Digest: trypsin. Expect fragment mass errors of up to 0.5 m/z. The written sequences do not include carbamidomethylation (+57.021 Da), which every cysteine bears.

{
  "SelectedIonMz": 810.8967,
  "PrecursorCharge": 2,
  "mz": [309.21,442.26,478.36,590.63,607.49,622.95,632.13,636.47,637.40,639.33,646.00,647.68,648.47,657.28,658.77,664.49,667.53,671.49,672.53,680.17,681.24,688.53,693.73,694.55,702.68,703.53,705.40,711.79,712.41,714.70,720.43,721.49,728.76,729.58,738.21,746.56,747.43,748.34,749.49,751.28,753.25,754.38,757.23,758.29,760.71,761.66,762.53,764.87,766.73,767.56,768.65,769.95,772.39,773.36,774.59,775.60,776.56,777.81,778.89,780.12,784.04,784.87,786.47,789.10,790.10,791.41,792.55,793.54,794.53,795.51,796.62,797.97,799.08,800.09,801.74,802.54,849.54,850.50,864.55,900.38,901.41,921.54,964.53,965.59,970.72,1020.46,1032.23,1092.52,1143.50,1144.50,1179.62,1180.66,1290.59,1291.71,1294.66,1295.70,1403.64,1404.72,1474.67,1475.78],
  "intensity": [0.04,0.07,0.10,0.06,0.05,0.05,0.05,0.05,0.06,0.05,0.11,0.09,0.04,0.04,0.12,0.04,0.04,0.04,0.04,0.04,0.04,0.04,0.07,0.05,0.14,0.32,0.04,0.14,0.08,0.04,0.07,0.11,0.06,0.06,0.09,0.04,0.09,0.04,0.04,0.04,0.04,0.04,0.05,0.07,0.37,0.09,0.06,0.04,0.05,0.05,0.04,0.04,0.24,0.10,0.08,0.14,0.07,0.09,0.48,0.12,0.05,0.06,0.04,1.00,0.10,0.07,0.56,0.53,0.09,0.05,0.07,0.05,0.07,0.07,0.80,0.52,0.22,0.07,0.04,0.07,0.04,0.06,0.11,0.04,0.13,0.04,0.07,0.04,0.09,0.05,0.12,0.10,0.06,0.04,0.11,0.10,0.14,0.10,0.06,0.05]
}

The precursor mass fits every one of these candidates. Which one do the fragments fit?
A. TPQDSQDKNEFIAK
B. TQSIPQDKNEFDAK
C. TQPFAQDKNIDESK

A
Count the b and y ions that match: 23 for A, 6 for B and 9 for C.

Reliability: 0.99
Matched peaks: y4+ at 478.36 | y5+ at 607.49 | y6+ at 721.49 | y7+ at 849.54 | y8+ at 964.53 | y9+ at 1092.52 | y10+ at 1179.62 | y11+ at 1294.66 | y12++ at 711.79 | y13++ at 760.71 | b4+ at 442.26 | b6+ at 657.28 | b7+ at 772.39 | b8+ at 900.38 | b10+ at 1143.50 | b11+ at 1290.59 | b11++ at 646.00 | b12+ at 1403.64 | b13+ at 1474.67 | b3-H2O+ at 309.21 | b6-H2O+ at 639.33 | prec-H2O++ at 801.74 | b7+ M+1 at 773.36 | y7+ M+1 at 850.50 | b8+ M+1 at 901.41 | y8+ M+1 at 965.59 | b10+ M+1 at 1144.50 | y10+ M+1 at 1180.66 | b11+ M+1 at 1291.71 | y11+ M+1 at 1295.70 | b13+ M+1 at 1475.78